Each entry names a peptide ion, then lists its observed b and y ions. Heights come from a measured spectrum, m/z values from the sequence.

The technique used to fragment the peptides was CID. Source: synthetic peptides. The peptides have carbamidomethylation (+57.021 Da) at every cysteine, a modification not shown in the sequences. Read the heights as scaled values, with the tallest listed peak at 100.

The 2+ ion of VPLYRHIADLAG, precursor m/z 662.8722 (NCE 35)
1) 197.128,1% b2
2) 260.160,1% y3
3) 310.213,1% b3
4) 375.187,1% y4
5) 383.722,1% b6^2
6) 426.738,4% y8^2
7) 440.264,2% b7^2
8) 446.225,2% y5
9) 473.276,1% b4
10) 475.782,5% b8^2
11) 508.270,1% y9^2
12) 533.296,56% b9^2
13) 559.309,2% y6
14) 564.812,3% y10^2
15) 589.838,70% b10^2
16) 613.338,20% y11^2
17) 625.356,100% b11^2
18) 629.377,4% b5
19) 696.367,2% y7
20) 766.436,4% b6
21) 852.469,4% y8
22) 879.520,12% b7
23) 950.557,5% b8
24) 1015.532,4% y9
25) 1065.584,4% b9
26) 1128.616,4% y10
27) 1178.668,1% b10
28) 1225.669,1% y11

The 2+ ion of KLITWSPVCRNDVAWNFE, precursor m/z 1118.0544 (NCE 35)
1) 355.270,3% b3
2) 409.172,2% y3
3) 456.318,3% b4
4) 543.294,1% b9^2
5) 595.251,7% y4
6) 621.345,1% b10^2
7) 642.397,14% b5
8) 666.288,5% y5
9) 678.366,1% b11^2
10) 705.317,1% y11^2
11) 729.429,17% b6
12) 735.880,6% b12^2
13) 753.843,1% y12^2
14) 765.357,5% y6
15) 785.414,9% b13^2
16) 797.359,1% y13^2
17) 820.932,13% b14^2
18) 826.482,2% b7
19) 880.384,1% y7
20) 890.399,2% y14^2
21) 913.972,63% b15^2
22) 925.551,7% b8
23) 940.923,2% y15^2
24) 970.994,58% b16^2
25) 994.427,4% y8
26) 997.465,3% y16^2
27) 1044.528,100% b17^2
28) 1085.581,14% b9
29) 1150.528,8% y9
30) 1241.682,5% b10
31) 1310.558,13% y10
32) 1355.725,6% b11
33) 1409.627,3% y11
34) 1470.752,34% b12
35) 1506.679,60% y12
36) 1569.821,35% b13
37) 1593.711,46% y13
38) 1640.858,28% b14
39) 1779.791,13% y14
40) 1826.937,7% b15
41) 1880.839,16% y15
42) 1940.980,1% b16
43) 1993.922,2% y16

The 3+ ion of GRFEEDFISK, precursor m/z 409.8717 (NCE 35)
1) 147.113,10% y1
2) 174.118,2% y3^2
3) 181.103,1% b3^2
4) 214.130,11% b2
5) 234.145,51% y2
6) 245.624,16% b4^2
7) 247.652,30% y4^2
8) 305.166,28% y5^2
9) 310.145,54% b5^2
10) 347.229,100% y3
11) 361.198,8% b3
12) 367.659,60% b6^2
13) 369.687,10% y6^2
14) 434.208,1% y7^2
15) 441.193,83% b7^2
16) 490.241,32% b4
17) 494.297,64% y4
18) 497.735,31% b8^2
19) 507.743,8% y8^2
20) 541.251,15% b9^2
21) 585.793,25% y9^2
22) 609.324,56% y5
23) 619.283,20% b5
24) 734.310,17% b6
25) 738.367,9% y6
26) 881.379,5% b7
27) 1014.478,1% y8
28) 1081.495,1% b9

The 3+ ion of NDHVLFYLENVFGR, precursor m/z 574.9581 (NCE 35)
1) 175.119,1% y1
2) 184.072,1% b3^2
3) 190.108,1% y3^2
4) 230.077,1% b2
5) 232.140,13% y2
6) 239.642,1% y4^2
7) 290.148,1% b5^2
8) 296.664,3% y5^2
9) 361.185,5% y6^2
10) 363.682,1% b6^2
11) 367.136,1% b3
12) 379.209,93% y3
13) 417.727,9% y7^2
14) 445.214,18% b7^2
15) 466.204,1% b4
16) 478.277,15% y4
17) 499.259,8% y8^2
18) 501.756,63% b8^2
19) 566.277,56% b9^2
20) 579.289,1% b5
21) 592.320,38% y5
22) 623.299,30% b10^2
23) 629.335,1% y10^2
24) 672.833,100% b11^2
25) 678.869,1% y11^2
26) 721.363,28% y6
27) 726.357,13% b6
28) 746.367,29% b12^2
29) 747.399,3% y12^2
30) 774.878,4% b13^2
31) 834.447,7% y7
32) 889.420,22% b7
33) 997.510,1% y8
34) 1002.504,9% b8
35) 1131.547,4% b9
36) 1144.579,1% y9
37) 1245.590,1% b10
38) 1344.658,1% b11

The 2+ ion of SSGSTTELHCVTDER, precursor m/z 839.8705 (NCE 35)
1) 304.162,64% y2
2) 319.125,1% b4
3) 419.188,6% y3
4) 420.173,2% b5
5) 458.701,2% y7^2
6) 515.243,2% y8^2
7) 520.236,16% y4
8) 521.220,3% b6
9) 580.256,1% b11^2
10) 619.305,16% y5
11) 630.288,5% y10^2
12) 630.780,5% b12^2
13) 650.263,3% b7
14) 680.812,13% y11^2
15) 688.293,2% b13^2
16) 724.328,10% y12^2
17) 752.815,19% b14^2
18) 752.838,19% y13^2
19) 763.347,8% b8
20) 779.335,64% y6
21) 796.354,8% y14^2
22) 900.406,30% b9
23) 916.394,100% y7
24) 1029.478,63% y8
25) 1060.436,13% b10
26) 1158.521,27% y9
27) 1159.505,26% b11
28) 1259.568,18% y10
29) 1260.552,11% b12
30) 1360.616,5% y11
31) 1375.579,93% b13
32) 1447.648,1% y12
33) 1504.622,12% b14
34) 1504.670,12% y13

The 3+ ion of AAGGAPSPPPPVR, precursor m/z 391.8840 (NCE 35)
1) 143.081,100% b2
2) 175.119,1% y1
3) 186.124,1% y3^2
4) 200.103,3% b3
5) 257.124,1% b4
6) 274.187,1% y2
7) 283.176,6% y5^2
8) 328.162,2% b5
9) 331.703,3% y6^2
10) 371.240,5% y3
11) 375.219,1% y7^2
12) 423.745,1% y8^2
13) 425.214,1% b6
14) 468.293,20% y4
15) 512.246,2% b7
16) 516.285,43% y11^2
17) 565.346,50% y5
18) 609.299,1% b8
19) 662.398,1% y6
20) 846.483,1% y8
21) 900.457,1% b11

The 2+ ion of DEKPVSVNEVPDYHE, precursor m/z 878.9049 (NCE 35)
1) 245.077,1% b2
2) 285.119,6% y2
3) 373.172,2% b3
4) 378.200,1% b7^2
5) 435.222,1% b8^2
6) 448.183,32% y3
7) 470.225,1% b4
8) 501.712,1% y8^2
9) 549.277,1% b10^2
10) 551.246,3% y9^2
11) 563.210,2% y4
12) 569.293,9% b5
13) 594.762,1% y10^2
14) 597.804,1% b11^2
15) 644.296,1% y11^2
16) 655.317,1% b12^2
17) 656.325,4% b6
18) 660.262,100% y5
19) 692.823,11% y12^2
20) 736.849,1% b13^2
21) 755.393,14% b7
22) 756.870,23% y13^2
23) 759.331,23% y6
24) 805.378,41% b14^2
25) 821.391,70% y14^2
26) 869.436,15% b8
27) 888.373,2% y7
28) 998.479,12% b9
29) 1002.416,26% y8
30) 1097.547,50% b10
31) 1101.485,9% y9
32) 1188.517,23% y10
33) 1194.600,5% b11
34) 1287.585,3% y11
35) 1309.627,38% b12
36) 1384.638,75% y12
37) 1472.690,9% b13
38) 1512.733,1% y13
39) 1609.749,1% b14

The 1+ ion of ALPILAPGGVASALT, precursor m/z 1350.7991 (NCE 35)
1) 391.219,1% y4
2) 395.265,1% b4
3) 462.256,1% y5
4) 508.349,1% b5
5) 561.324,1% y6
6) 579.386,6% b6
7) 618.346,1% y7
8) 675.367,1% y8
9) 676.439,1% b7
10) 733.461,1% b8
11) 772.420,88% y9
12) 790.482,4% b9
13) 843.457,22% y10
14) 889.551,19% b10
15) 956.541,11% y11
16) 960.588,14% b11
17) 1047.620,25% b12
18) 1069.625,1% y12
19) 1118.657,58% b13
20) 1166.678,63% y13
21) 1231.741,100% b14
22) 1279.762,1% y14

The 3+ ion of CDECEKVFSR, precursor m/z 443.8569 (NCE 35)
1) 175.119,5% y1
2) 205.113,5% y3^2
3) 254.648,9% y4^2
4) 262.151,20% y2
5) 276.065,16% b2
6) 318.695,10% y5^2
7) 383.216,8% y6^2
8) 405.107,10% b3
9) 409.219,94% y3
10) 411.641,10% b6^2
11) 461.176,4% b7^2
12) 463.232,34% y7^2
13) 508.288,44% y4
14) 527.753,100% y8^2
15) 534.710,1% b8^2
16) 565.138,7% b4
17) 578.226,5% b9^2
18) 585.266,65% y9^2
19) 636.383,2% y5
20) 694.181,10% b5
21) 822.276,7% b6
22) 921.344,1% b7

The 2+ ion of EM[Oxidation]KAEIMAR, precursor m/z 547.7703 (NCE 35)
1) 175.119,15% y1
2) 246.156,4% y2
3) 277.085,11% b2
4) 303.134,8% b5^2
5) 310.165,2% y5^2
6) 377.197,3% y3
7) 405.180,8% b3
8) 460.714,6% b8^2
9) 476.217,10% b4
10) 483.249,38% y8^2
11) 490.281,100% y4
12) 605.260,2% b5
13) 619.323,3% y5
14) 690.360,13% y6
15) 718.344,2% b6
16) 818.455,11% y7
17) 849.384,10% b7
18) 920.422,7% b8
19) 965.491,11% y8

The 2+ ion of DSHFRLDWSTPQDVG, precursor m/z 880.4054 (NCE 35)
1) 340.125,4% b3
2) 418.193,1% y4
3) 436.206,2% b7^2
4) 487.194,3% b4
5) 515.246,22% y5
6) 529.246,3% b8^2
7) 616.294,6% y6
8) 623.286,39% b10^2
9) 637.312,6% y11^2
10) 643.295,7% b5
11) 703.326,5% y7
12) 735.842,9% b12^2
13) 756.379,8% b6
14) 779.376,13% y13^2
15) 793.355,47% b13^2
16) 822.892,10% y14^2
17) 842.889,100% b14^2
18) 871.406,29% b7
19) 889.405,2% y8
20) 1004.432,1% y9
21) 1057.485,19% b8
22) 1117.516,1% y10
23) 1144.517,12% b9
24) 1245.565,39% b10
25) 1273.617,5% y11
26) 1342.617,1% b11
27) 1420.686,3% y12
28) 1470.676,1% b12
29) 1557.745,1% y13
30) 1585.703,1% b13
31) 1684.771,1% b14

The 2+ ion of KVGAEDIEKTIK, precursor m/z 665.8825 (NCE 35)
1) 228.171,2% b2
2) 260.197,4% y2
3) 285.192,2% b3
4) 356.229,2% b4
5) 357.195,3% b7^2
6) 361.245,9% y3
7) 366.237,1% y6^2
8) 421.716,1% b8^2
9) 423.750,1% y7^2
10) 485.272,14% b5
11) 488.271,1% y8^2
12) 489.340,18% y4
13) 523.790,2% y9^2
14) 536.288,16% b10^2
15) 552.301,29% y10^2
16) 592.830,34% b11^2
17) 600.299,26% b6
18) 601.835,100% y11^2
19) 618.382,7% y5
20) 713.383,10% b7
21) 731.466,23% y6
22) 842.425,27% b8
23) 846.493,18% y7
24) 970.520,23% b9
25) 975.536,14% y8
26) 1046.573,6% y9
27) 1071.568,9% b10
28) 1103.594,54% y10
29) 1184.652,20% b11
30) 1202.663,21% y11

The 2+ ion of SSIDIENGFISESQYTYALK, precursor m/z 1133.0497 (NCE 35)
1) 331.234,2% y3
2) 403.182,1% b4
3) 494.297,6% y4
4) 516.266,3% b5
5) 595.290,9% y10^2
6) 595.345,9% y5
7) 645.309,2% b6
8) 725.367,1% y12^2
9) 758.408,13% y6
10) 759.352,7% b7
11) 816.373,2% b8
12) 886.467,9% y7
13) 931.962,3% y16^2
14) 963.442,11% b9
15) 973.499,26% y8
16) 989.476,3% y17^2
17) 1046.018,5% y18^2
18) 1076.526,23% b10
19) 1089.534,2% y19^2
20) 1102.542,22% y9
21) 1163.558,2% b11
22) 1189.573,100% y10
23) 1292.600,4% b12
24) 1302.658,32% y11
25) 1379.633,3% b13
26) 1449.726,8% y12
27) 1506.747,18% y13
28) 1507.691,15% b14
29) 1620.790,16% y14
30) 1670.754,7% b15
31) 1749.833,10% y15
32) 1771.802,2% b16
33) 1862.917,1% y16
34) 1934.865,4% b17